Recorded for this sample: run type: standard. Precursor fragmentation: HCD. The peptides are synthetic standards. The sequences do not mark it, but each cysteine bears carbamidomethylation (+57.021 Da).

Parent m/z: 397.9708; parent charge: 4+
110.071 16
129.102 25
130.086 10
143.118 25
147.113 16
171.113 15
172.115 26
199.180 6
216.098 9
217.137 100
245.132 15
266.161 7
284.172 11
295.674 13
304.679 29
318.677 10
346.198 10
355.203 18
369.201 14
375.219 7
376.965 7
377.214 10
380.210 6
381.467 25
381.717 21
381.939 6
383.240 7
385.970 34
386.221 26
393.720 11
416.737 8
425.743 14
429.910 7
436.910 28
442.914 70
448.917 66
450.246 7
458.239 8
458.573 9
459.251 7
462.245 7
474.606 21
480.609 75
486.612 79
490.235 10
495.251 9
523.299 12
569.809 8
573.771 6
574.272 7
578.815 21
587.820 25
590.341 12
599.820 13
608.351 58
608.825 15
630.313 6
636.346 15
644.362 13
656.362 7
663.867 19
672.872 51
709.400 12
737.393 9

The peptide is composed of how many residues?
It has 14 residues.

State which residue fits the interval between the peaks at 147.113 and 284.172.
Here the gap is 137.059, a match for histidine (H) with its residue mass of 137.059.

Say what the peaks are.
110.071 is imm. H, 129.102 is y1-18, 130.086 is y1-17, 143.118 is internal-LG-28, 147.113 is y1, 171.113 is internal-LG, 217.137 is a2, 245.132 is b2, 266.161 is y2-18, 284.172 is y2, 304.679 is y5^2, 346.198 is y6-18^2, 355.203 is y6^2, 383.240 is y3, 429.910 is y11^3, 448.917 is y12^3, 450.246 is y8-18^2, 459.251 is y8^2, 462.245 is internal-PQVH, 486.612 is y13^3, 523.299 is y9^2, 578.815 is y10-18^2, 587.820 is y10^2, 608.351 is y5, 644.362 is y11^2, 663.867 is y12-18^2, 672.872 is y12^2, 709.400 is y6

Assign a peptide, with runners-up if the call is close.
- MLGLEKAHTPQVHK, 99%

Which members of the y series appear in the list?
y1, y2, y3, y5, y6, y8, y9, y10, y11, y12 and y13.